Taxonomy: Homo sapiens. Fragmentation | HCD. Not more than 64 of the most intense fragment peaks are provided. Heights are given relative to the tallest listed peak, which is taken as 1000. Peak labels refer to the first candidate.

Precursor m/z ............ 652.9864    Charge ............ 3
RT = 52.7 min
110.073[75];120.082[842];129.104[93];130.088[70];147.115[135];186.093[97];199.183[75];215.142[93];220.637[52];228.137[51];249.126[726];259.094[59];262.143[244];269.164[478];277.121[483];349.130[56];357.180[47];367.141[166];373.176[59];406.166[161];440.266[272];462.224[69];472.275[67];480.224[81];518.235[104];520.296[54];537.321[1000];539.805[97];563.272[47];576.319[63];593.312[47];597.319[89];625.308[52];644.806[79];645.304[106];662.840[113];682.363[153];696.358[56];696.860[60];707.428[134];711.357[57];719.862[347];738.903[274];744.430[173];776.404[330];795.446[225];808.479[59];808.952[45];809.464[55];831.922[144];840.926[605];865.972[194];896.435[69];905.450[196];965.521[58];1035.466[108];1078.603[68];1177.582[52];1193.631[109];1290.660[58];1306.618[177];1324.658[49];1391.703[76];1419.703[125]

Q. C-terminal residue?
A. V, valine.

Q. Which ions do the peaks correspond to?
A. 120.082 is imm(F), 215.142 is y_2, 249.126 is a_2, 259.094 is int. EE, 277.121 is b_2, 406.166 is b_3, 539.805 is y_9^2+, 597.319 is y_10^2+, 662.840 is y_11^2+, 711.357 is y_12-NH3^2+, 719.862 is y_12^2+, 776.404 is y_13^2+, 831.922 is y_14-H2O^2+, 840.926 is y_14^2+, 896.435 is y_15-H2O^2+, 905.450 is y_15^2+, 965.521 is y_8, 1078.603 is y_9, 1193.631 is y_10, 1324.658 is y_11

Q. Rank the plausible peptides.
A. FEELNMDLFRSTMKPV (high, 90%)

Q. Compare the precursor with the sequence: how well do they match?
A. The calculated m/z comes out at 652.9901, for an error of -5.7 ppm.

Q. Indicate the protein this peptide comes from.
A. Endoplasmic reticulum chaperone BiP (HSPA5, P11021), residues 327 to 342.

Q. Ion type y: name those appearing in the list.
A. y2, y8, y9, y10, y11, y12, y13, y14 and y15.